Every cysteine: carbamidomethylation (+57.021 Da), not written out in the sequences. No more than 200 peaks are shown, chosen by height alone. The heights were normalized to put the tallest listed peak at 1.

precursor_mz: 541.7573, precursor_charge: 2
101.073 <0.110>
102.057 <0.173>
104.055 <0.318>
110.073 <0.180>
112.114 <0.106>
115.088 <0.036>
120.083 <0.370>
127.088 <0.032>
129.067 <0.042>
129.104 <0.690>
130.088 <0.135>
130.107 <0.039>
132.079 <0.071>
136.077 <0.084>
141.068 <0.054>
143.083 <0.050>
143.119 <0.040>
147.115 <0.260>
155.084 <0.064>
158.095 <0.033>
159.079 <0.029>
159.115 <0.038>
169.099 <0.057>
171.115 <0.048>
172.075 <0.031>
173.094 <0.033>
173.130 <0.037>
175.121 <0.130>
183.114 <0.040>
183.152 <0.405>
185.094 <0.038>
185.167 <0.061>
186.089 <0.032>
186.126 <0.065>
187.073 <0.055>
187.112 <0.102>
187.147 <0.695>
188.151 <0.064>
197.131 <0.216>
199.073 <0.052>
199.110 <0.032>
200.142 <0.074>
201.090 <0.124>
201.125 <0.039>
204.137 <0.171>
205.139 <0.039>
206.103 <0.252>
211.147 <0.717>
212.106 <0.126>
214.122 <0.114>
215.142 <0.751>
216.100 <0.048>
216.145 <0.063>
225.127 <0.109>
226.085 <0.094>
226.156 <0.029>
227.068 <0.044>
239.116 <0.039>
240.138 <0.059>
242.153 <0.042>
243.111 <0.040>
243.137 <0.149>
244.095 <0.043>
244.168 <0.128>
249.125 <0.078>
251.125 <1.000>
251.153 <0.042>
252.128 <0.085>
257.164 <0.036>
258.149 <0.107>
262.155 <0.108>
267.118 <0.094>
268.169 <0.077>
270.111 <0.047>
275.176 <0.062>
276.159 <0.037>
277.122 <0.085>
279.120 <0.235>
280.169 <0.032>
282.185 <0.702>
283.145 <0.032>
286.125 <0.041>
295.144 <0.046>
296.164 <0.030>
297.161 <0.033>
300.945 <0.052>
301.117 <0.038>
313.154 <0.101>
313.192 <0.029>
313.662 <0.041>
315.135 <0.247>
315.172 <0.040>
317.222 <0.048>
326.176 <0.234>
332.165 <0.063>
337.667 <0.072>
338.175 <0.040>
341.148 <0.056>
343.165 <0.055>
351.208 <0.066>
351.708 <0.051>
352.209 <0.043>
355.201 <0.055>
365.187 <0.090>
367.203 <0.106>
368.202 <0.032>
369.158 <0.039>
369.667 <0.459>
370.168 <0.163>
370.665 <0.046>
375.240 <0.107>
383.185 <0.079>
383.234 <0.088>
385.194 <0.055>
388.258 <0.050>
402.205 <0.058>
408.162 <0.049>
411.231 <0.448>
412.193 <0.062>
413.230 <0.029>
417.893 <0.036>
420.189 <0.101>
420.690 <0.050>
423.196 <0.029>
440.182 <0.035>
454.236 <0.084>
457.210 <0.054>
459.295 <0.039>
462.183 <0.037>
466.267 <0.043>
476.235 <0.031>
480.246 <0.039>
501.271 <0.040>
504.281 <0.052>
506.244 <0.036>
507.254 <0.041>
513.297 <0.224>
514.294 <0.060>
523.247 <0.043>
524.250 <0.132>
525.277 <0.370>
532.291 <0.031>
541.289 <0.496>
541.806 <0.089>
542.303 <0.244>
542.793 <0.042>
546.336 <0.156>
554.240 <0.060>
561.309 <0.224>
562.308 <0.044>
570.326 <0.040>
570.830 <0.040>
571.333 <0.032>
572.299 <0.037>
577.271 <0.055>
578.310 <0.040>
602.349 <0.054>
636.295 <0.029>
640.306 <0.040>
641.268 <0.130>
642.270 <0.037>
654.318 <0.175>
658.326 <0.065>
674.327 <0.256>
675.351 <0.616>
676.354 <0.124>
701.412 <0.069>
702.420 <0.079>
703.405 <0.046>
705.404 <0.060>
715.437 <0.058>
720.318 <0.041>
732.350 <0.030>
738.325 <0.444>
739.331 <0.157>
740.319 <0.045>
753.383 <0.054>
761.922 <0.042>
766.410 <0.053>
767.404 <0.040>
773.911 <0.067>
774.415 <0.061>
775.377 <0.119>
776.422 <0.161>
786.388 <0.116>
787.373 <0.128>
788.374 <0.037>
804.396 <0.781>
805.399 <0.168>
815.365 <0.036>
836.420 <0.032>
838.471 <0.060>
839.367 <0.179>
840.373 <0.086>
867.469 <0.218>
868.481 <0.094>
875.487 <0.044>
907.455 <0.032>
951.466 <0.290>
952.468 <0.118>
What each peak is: 175.12 (y1 +R) | 262.16 (y2 +S) | 375.24 (y3 +I) | 504.28 (y4 +E) | 561.31 (y5 +G) | 675.35 (y6 +N) | 804.40 (y7 +E) | 951.47 (y8 +F) | 476.24 (y8²⁺) | 279.12 (b2 +MF) | 408.16 (b3 +E) | 158.10 (y1-NH3) | 658.33 (y6-NH3) | 786.39 (y7-H2O) | 787.37 (y7-NH3) | 251.13 (a2) | 301.12 (int ENG) | 102.06 (imm E) | 104.06 (imm M) | 120.08 (imm F) | 252.13 (a2 iso1) | 562.31 (y5 iso1) | 676.35 (y6 iso1) | 788.37 (y7-NH3 iso1) | 805.40 (y7 iso1) | 952.47 (y8 iso1)
Candidate: MFENGEISR (high)
Theoretical neutral mass: 1081.4862 Da
Intensity explained: 23%
Cleavages seen: 8 of 8
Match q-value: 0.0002
Precursor neutral mass: 1081.500 Da
Order taken from the database: none

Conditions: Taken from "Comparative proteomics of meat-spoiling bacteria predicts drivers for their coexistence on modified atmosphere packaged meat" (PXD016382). Sample details: material: bacterial cells; medium: meat simulation medium; time: exponential growth phase. Enzymatic digestion was performed using trypsin. MS instrument: Q Exactive HF-X | fragmentation: HCD.